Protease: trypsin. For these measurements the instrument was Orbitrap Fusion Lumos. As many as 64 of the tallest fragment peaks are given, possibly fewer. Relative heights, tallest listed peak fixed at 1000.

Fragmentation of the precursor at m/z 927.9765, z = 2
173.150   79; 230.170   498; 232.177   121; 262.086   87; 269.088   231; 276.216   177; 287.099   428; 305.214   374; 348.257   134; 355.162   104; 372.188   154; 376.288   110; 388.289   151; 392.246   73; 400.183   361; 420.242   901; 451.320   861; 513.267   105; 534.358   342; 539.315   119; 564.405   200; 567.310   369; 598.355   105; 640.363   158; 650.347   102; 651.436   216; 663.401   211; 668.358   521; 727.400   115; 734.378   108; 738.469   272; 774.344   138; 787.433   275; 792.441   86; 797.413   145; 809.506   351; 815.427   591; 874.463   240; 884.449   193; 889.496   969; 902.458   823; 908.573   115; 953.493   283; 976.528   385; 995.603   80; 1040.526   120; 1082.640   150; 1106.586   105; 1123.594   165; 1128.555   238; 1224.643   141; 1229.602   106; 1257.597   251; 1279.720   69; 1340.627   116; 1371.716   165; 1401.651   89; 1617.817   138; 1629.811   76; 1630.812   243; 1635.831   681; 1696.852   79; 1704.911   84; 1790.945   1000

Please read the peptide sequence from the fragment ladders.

With m/z 927.9765 and charge 2+, the precursor has a neutral mass of 1853.938 Da.

y ions read from the C-terminal end; the starting point is water plus a proton (19.018):
y1 451.320: +432.302 = K(+304.21)
y2 598.355: +147.035 = M(+15.99)
y3 727.400: +129.045 = E
y5 953.493: +226.093 = a gap that may be E + P (this step gives no order)
y6 1040.526: +87.033 = S
How far from the last y ion to MH+? 814.42 = a stretch that the mass alone does not identify

b series, read from the N-terminus, beginning at a proton (1.007):
b1 420.242: +419.235 = D with the terminal +304.21
b2 567.310: +147.068 = F
b3 668.358: +101.048 = T
b4 815.427: +147.069 = F
b5 902.458: +87.031 = S
b7 1128.555: +226.097 = a gap that may be E + P (this step gives no order)
b8 1257.597: +129.042 = E
Interval from the last b ion to the full peptide (MH+ less H2O): 579.34 = a gap that may be K(+304.21) + M(+15.99) (this step gives no order)

These singly charged ions give only part of the sequence: (tmtpro)-DFTFS[226.097]EM(ox)K(tmtpro).

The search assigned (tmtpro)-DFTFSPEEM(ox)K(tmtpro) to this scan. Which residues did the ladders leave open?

PE accounts for the 226.097 gap (calc. 226.095).
Total: 1853.937 Da calculated, 1853.938 Da from the precursor.

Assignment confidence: 0.99
Explained peaks:
451.320	y1
598.355	y2
727.400	y3
953.493	y5
1040.526	y6
420.242	b1
567.310	b2
668.358	b3
815.427	b4
902.458	b5
1128.555	b7
1257.597	b8
534.358	y2-CH4SO
663.401	y3-CH4SO
792.441	y4-CH4SO
889.496	y5-CH4SO
976.528	y6-CH4SO
1123.594	y7-CH4SO
1224.643	y8-CH4SO
1371.716	y9-CH4SO
650.347	b3-H2O
797.413	b4-H2O
884.449	b5-H2O
1340.627	b9-CH4SO
392.246	a1
539.315	a2
640.363	a3
787.433	a4
874.463	a5
1229.602	a8
305.214	intact tag